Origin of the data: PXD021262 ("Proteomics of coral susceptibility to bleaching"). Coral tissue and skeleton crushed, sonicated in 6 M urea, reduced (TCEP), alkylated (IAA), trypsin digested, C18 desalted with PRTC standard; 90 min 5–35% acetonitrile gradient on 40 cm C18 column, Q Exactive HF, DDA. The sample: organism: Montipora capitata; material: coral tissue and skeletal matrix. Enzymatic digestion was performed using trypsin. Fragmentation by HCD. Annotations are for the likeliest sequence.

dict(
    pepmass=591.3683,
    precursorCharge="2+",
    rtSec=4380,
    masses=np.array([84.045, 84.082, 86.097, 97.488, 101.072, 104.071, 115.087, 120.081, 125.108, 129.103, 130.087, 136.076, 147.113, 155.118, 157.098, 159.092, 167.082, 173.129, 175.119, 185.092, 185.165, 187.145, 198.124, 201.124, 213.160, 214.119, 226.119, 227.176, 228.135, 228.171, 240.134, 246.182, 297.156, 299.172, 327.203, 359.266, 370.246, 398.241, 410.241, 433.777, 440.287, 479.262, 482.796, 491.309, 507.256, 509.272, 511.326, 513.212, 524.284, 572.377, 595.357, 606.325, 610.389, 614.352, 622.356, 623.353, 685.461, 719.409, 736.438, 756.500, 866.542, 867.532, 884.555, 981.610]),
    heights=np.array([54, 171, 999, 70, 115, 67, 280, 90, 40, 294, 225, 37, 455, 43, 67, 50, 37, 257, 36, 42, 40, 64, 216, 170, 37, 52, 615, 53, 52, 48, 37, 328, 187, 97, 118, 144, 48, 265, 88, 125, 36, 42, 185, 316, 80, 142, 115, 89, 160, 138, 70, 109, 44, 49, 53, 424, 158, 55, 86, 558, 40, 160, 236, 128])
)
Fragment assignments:
- y1, 147.113
- y2, 246.182
- y3, 359.266
- y5, 572.377
- y6, 685.461
- y7, 756.500
- y8, 884.555
- y9, 981.610
- y9(2+), 491.309
- b2, 201.124
- y1-H2O, 129.103
- y1-NH3, 130.087
- y2-H2O, 228.171
- y8-NH3, 867.532
- y9-NH3(2+), 482.796
- b5-H2O, 479.262
- a2, 173.129
- int(SP-CO), 157.098
- int(SP-H2O), 167.082
- int(SP), 185.092
- int(VI-CO), 185.165
- int(PQ-CO), 198.124
- int(VI), 213.160
- int(NV), 214.119
- int(PQ), 226.119
- int(LN), 228.135
- int(PQA), 297.156
- int(ALN), 299.172
- int(LNV), 327.203
- int(ALNV), 398.241
- int(PQAL), 410.241
- int(LNVI), 440.287
- int(PQALN), 524.284
- int(PQALNV), 623.353
- Q-NH3 immonium, 84.045
- K-NH3 immonium, 84.082
- L/I immonium, 86.097
- Q immonium, 101.072
Top hit: LSPQALNVIVK [0.99]
Mods: none | Monoisotopic mass: 1180.7180 Da | Precursor error: +3.5 ppm | Bonds covered: 8 of 10 | Order taken from the database: L1-S2, N7-V8